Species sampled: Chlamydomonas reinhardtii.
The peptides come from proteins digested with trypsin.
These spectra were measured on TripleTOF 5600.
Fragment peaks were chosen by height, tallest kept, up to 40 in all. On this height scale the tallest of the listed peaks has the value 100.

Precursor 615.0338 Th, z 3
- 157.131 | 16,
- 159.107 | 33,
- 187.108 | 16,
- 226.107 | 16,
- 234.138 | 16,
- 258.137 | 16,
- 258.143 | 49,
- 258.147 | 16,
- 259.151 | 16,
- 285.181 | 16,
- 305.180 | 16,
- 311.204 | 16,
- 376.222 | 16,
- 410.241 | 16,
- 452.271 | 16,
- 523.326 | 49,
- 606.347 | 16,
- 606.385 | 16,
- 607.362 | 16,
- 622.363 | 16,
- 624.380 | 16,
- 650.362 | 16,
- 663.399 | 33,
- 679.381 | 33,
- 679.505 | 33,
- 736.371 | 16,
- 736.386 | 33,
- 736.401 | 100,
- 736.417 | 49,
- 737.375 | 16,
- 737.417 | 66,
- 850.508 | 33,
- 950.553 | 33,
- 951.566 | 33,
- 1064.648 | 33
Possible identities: {"SVALPGALALTIGGFVAASK": "high, 90%"}
Modifications: none
Precursor error: +9.8 ppm
Bond coverage: 8 of 19
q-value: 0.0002
Protein match: Cytochrome b6-f complex subunit petO, chloroplastic (PETO, Q9LLC6)
Neutral mass: 1842.080 Da
Annotation:
b2	187.108
b3	258.143
y3	305.180
y4	376.222
int(PGALA)	410.241
int(PGALAL)	523.326
y6	622.363
y13²⁺	624.380
y7	679.381
y8	736.401